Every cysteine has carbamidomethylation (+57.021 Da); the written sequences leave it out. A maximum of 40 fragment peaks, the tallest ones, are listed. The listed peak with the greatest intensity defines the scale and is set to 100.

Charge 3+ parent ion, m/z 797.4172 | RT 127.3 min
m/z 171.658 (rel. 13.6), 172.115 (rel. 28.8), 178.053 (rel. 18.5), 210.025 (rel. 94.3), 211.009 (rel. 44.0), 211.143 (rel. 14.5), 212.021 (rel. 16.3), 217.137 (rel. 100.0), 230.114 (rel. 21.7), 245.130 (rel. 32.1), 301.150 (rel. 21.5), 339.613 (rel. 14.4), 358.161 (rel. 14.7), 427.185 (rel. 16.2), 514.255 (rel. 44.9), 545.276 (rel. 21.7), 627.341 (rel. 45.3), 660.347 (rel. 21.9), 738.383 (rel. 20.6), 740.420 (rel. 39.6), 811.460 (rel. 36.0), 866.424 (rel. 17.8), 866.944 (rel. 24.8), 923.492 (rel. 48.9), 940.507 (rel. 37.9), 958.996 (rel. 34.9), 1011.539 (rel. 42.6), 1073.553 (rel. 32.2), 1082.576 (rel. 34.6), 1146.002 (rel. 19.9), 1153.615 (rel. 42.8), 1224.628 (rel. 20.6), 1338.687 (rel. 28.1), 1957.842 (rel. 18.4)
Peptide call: MITQALVASHNAAAAEALIMAHR [high]
Modifications: none | Calculated monoisotopic mass: 2389.2359 Da | Error: -2.5 ppm | Intensity explained: 67% | Backbone bonds with an ion: 15 of 22 | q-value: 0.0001 | Measured neutral mass: 2389.230 Da | Stretches of unproven order: M1-I2, T3-Q4, V7-S9, M20-R23
Marked peaks: {"a2": 217.14, "y18++": 923.49, "y5": 627.34, "y4": 514.26, "y11": 1153.62, "y9": 1011.54, "y6": 740.42, "y8": 940.51, "y7": 811.46, "y19++": 959.00, "y10": 1082.58, "y21++": 1073.55, "b2": 245.13, "y13": 1338.69, "y17++": 866.94, "b5": 545.28, "int TQ": 230.11, "int TQA": 301.15, "y14++": 738.38, "y12": 1224.63}

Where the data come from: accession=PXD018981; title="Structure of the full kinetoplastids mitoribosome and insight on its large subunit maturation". Species in the dataset: Leishmania tarentolae and Trypanosoma cruzi cruzi. Protease for the digest: trypsin. Acquisition was done on Q Exactive.